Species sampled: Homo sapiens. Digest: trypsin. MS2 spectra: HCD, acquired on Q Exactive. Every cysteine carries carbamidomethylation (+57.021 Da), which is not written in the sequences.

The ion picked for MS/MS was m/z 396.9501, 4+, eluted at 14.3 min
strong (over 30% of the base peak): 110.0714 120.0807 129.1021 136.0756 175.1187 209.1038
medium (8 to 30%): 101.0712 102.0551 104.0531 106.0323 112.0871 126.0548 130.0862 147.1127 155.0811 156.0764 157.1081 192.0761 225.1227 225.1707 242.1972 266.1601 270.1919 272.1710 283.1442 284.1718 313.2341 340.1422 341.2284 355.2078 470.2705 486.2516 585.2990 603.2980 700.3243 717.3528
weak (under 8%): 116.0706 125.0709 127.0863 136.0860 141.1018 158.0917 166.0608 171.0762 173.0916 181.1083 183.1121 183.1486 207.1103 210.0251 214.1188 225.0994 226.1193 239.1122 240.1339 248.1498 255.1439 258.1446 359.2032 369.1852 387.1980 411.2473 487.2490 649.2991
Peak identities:
- imm. E, 102.0551
- imm. M, 104.0531
- imm. H, 110.0714
- imm. R-NH3, 112.0871
- b2-NH3++, 127.0863
- y1-H2O, 129.1021
- y1-NH3, 130.0862
- y1, 147.1127
- a2, 242.1972
- y2-H2O, 266.1601
- b2, 270.1919
- y2, 284.1718
- a3, 313.2341
- internal-MAH, 340.1422
- b3, 341.2284
- y3, 355.2078
- b4, 470.2705
- y4, 486.2516
- b5, 585.2990
- y12-H2O++, 649.2991
- b6, 700.3243
Possible peptides:
1. RLAEDDKDGVMAHK (confident, 99%)
PTMs: none | Monoisotopic mass: 1583.7726 Da | Share of listed intensity explained: 53% | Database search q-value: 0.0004 | Measured neutral mass: 1583.771 Da | Stretches of unproven order: R1-L2, K7-V10